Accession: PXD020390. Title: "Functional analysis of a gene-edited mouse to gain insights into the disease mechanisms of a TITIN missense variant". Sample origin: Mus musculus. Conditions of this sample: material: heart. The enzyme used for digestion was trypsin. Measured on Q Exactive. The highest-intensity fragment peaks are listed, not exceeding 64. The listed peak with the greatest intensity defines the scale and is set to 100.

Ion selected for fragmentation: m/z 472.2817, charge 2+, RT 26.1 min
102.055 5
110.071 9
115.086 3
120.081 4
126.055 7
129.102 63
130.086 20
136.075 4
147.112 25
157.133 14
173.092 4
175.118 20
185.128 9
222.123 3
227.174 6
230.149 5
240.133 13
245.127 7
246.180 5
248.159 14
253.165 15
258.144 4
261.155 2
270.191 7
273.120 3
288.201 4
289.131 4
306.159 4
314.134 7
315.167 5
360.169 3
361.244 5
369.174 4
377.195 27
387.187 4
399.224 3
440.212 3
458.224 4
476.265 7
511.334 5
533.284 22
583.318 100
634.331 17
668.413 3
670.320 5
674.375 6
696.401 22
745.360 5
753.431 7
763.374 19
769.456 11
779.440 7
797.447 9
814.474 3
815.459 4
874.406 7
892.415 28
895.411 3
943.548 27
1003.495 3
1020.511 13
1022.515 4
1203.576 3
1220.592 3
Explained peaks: 147.112 = y1 +K | 248.159 = y2 +T | 361.244 = y3 +I | 476.265 = y4 +D | 674.375 = y6 +PT | 270.191 = b2 +LR | 583.318 = b5 +PTD | 696.401 = b6 +I | 797.447 = b7 +T | 399.224 = b7++ | 129.102 = y1-H2O | 130.086 = y1-NH3 | 230.149 = y2-H2O | 253.165 = b2-NH3 | 779.440 = b7-H2O | 769.456 = a7 | 943.548 = p | 314.134 = int(PTD)
Shortlist:
1) LRPTDITK, very strong, 99%
Calculated mass: 942.5498 Da | Matched intensity: 51% | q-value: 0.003 | Protein's organism: Mus musculus | Neutral mass: 942.549 Da | Specificity: one end was not made by the enzyme